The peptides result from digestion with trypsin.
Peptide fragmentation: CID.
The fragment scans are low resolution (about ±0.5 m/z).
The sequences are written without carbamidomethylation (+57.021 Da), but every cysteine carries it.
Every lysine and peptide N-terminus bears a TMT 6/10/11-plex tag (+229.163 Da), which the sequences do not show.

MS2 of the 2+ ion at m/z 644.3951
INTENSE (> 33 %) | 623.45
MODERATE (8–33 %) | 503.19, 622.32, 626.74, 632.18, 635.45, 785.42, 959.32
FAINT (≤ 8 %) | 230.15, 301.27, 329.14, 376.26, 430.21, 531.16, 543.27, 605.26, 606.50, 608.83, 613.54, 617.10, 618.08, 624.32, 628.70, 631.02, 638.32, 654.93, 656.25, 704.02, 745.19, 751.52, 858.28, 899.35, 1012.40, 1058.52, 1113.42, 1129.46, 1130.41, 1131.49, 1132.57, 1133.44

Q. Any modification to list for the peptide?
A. No modifications to list.

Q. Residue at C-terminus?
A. Arginine (R).

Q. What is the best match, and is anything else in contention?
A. VTLLENLTR, almost certain

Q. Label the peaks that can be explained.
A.
  635.45 p-18^2
  959.32 y8
  785.42 b5
  503.19 y4
  632.18 y5
  638.32 b4-18
  656.25 b4
  899.35 b6
  329.14 b1
  543.27 b3
  858.28 y7
  1113.42 b8
  1012.40 b7
  301.27 a1
  745.19 y6
  430.21 b2

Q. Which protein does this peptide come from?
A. Cullin-7 (Cul7, Q8VE73), residues 911 to 919; it is shared, with other genes numbering 1.

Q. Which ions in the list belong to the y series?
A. y4, y5, y6, y7 and y8.